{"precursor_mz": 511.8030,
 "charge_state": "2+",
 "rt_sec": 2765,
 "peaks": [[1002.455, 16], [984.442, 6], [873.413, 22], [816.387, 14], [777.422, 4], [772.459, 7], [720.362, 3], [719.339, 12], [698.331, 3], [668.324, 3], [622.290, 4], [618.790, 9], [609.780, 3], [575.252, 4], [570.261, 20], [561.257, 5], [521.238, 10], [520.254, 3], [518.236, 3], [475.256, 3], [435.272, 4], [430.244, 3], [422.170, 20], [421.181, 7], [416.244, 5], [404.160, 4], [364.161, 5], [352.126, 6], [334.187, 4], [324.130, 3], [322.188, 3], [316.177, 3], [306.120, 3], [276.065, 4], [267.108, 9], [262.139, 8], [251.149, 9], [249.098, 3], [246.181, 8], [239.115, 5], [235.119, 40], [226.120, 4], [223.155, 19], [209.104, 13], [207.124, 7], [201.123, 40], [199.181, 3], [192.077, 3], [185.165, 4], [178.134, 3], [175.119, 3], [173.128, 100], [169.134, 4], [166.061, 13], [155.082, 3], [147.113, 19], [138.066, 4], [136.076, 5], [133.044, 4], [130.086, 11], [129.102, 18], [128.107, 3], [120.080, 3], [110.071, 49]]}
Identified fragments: 110.071 -> H immonium; 129.102 -> y1-H2O+; 130.086 -> y1-NH3+; 147.113 -> y1+; 223.155 -> a2+; 246.181 -> y2+; 251.149 -> b2+; 322.188 -> b3+; 435.272 -> b4+; 475.256 -> y4+; 772.459 -> y7+; 777.422 -> b7+
Potential peptides:
* HIALINDVK - 99%
Formula: C46H79N13O13 | Precursor error: -0.6 ppm | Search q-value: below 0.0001 | Protein match: Transcriptional regulator, TetR-family (Rmet_3375, Q1LHX9) | Location: 110-118 | Taxon: Cupriavidus metallidurans
Probable co-eluting peptide: SLVPHEGPPTVC[Carbamidomethyl]DK [z=3] - 201.123 -> b2+; 262.139 -> y2+; 422.170 -> y3+; 521.238 -> y4+; 622.290 -> y5+; 719.339 -> y6+; 816.387 -> y7+; 873.413 -> y8+; 1002.455 -> y9+

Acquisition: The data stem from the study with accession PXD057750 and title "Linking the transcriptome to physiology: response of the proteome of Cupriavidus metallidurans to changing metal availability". Sample species: Cupriavidus metallidurans CH34. Experimental condition: medium: Tris-buffered mineral salt medium with sodium gluconate. The peptides come from proteins digested with trypsin. MS instrument: Orbitrap Exploris 480 | fragmentation: HCD.